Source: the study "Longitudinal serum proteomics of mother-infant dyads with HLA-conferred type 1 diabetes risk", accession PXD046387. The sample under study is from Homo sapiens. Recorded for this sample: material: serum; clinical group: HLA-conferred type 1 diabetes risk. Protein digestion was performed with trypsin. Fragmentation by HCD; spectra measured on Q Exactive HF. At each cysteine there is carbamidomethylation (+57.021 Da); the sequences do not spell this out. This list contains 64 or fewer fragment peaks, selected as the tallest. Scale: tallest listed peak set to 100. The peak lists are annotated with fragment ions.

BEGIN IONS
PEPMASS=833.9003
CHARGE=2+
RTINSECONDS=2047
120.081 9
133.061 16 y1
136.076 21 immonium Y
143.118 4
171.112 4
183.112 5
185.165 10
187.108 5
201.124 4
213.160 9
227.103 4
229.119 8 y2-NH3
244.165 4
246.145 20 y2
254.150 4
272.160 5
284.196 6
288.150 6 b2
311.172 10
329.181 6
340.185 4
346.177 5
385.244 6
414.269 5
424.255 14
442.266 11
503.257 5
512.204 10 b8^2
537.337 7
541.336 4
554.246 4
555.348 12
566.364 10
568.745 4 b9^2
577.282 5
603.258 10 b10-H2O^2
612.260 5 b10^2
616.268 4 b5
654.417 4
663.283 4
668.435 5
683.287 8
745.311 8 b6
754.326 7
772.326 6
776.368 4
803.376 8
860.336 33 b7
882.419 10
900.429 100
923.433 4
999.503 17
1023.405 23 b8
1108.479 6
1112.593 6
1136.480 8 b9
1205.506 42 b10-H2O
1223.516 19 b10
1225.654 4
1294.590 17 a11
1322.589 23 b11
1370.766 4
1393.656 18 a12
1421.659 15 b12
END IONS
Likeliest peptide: RMPCAEDYLSVVLN
How sure: near certain, 99%
Mods: only the fixed ones
Molecular formula: C71H115N19O23S2
Calculated mass: 1665.7855 Da
Mass error: +0.4 ppm
Explained intensity: 45%
Protein's organism: Homo sapiens